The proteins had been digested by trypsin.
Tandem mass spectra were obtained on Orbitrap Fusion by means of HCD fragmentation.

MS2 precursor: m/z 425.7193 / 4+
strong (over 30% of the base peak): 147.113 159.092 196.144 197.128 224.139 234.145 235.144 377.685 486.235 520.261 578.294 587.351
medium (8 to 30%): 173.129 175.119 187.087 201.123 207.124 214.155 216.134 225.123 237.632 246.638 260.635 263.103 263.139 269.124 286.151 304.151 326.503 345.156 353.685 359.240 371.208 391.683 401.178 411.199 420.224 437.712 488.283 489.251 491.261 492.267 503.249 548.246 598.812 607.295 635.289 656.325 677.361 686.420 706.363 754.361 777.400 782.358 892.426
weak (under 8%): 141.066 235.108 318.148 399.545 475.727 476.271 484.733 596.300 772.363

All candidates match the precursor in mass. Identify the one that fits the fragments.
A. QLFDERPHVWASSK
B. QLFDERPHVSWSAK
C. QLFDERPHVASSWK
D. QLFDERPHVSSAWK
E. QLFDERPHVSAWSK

E: QLFDERPHVSAWSK.

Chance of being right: 99%
Interpreted peaks: 159.092 [imm. W], 234.145 [y2], 578.294 [y5], 520.261 [internal ERPH], 224.139 [b2-H2O], 486.235 [b4-H2O], 147.113 [y1], 420.224 [y3], 503.249 [b8-H2O^2+], 216.134 [y2-H2O], 491.261 [y4], 214.155 [a2], 656.325 [y11^2+], 345.156 [internal SAW], 677.361 [y6], 598.812 [y10^2+], 371.208 [b3-H2O], 777.400 [y13-H2O^2+], 225.123 [b2-NH3], 548.246 [internal FDER], 401.178 [internal DER], 772.363 [b6-NH3], 596.300 [b10-H2O^2+], 399.545 [y10^3+]